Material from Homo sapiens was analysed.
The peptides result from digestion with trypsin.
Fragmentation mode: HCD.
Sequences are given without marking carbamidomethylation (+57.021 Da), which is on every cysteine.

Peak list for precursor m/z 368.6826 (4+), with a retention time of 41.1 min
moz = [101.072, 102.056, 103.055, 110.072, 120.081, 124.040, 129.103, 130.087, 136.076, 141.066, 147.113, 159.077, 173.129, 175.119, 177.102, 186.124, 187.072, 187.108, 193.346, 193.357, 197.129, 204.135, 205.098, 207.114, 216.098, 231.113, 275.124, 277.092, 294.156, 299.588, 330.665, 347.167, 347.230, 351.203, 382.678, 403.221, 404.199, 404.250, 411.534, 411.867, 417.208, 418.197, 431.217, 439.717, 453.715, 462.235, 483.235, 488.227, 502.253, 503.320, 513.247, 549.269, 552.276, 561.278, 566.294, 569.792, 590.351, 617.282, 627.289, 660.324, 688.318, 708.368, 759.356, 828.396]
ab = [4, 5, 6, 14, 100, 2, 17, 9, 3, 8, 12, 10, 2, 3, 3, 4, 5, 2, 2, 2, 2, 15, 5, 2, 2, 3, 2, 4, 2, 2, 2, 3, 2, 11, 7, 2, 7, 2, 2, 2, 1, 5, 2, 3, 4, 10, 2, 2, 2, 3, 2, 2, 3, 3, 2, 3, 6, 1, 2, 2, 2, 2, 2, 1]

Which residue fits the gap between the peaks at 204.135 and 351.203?
The gap is 147.068, which matches phenylalanine (F), residue mass 147.068.

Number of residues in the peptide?
Its length is 14 residues.

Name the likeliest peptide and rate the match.
FGQ(deam)GVHHAASQFGK, probability 99%

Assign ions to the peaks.
120.08 imm F, 129.10 y1-H2O, 204.14 y2, 110.07 imm H, 147.11 y1, 351.20 y3, 462.24 y4-NH3, 159.08 int AS, 130.09 y1-NH3, 141.07 int AS-H2O, 382.68 b7²⁺, 205.10 b2, 418.20 b8²⁺, 187.07 int GQ(deam), 186.12 y2-H2O, 101.07 imm Q, 453.72 b9²⁺, 561.28 y11-NH3²⁺, 177.10 a2, 569.79 y11²⁺, 275.12 int HH, 488.23 b10-H2O²⁺, 294.16 int GVH, 187.11 y2-NH3, 627.29 b6, 483.24 y9-NH3²⁺, 566.29 y5, 431.22 int GVHH, 549.27 y5-NH3, 708.37 y7, 216.10 int SQ, 828.40 y8-NH3